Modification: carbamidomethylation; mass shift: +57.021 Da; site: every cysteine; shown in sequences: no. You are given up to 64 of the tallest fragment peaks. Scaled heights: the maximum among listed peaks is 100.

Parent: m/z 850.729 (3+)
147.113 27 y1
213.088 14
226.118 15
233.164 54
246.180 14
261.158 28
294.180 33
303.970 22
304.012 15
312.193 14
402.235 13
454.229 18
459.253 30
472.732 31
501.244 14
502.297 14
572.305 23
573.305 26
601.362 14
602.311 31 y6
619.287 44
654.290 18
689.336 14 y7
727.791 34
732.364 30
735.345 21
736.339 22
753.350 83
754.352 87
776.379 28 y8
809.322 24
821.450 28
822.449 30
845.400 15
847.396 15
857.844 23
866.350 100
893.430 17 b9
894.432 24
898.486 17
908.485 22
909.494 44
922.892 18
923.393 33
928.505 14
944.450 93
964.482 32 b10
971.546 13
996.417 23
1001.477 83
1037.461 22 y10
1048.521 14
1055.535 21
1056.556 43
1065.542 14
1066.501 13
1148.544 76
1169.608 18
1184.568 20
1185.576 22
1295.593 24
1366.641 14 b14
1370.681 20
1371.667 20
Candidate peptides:
#1 PLGPNDAIDALSSDFTCSSPTADAK, probability 0.80

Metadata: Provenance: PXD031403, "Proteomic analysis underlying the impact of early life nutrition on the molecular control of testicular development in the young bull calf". The sample analysed here came from Bos taurus. The peptides result from digestion with trypsin. Peptides were fragmented with HCD and the spectra were recorded on Q Exactive.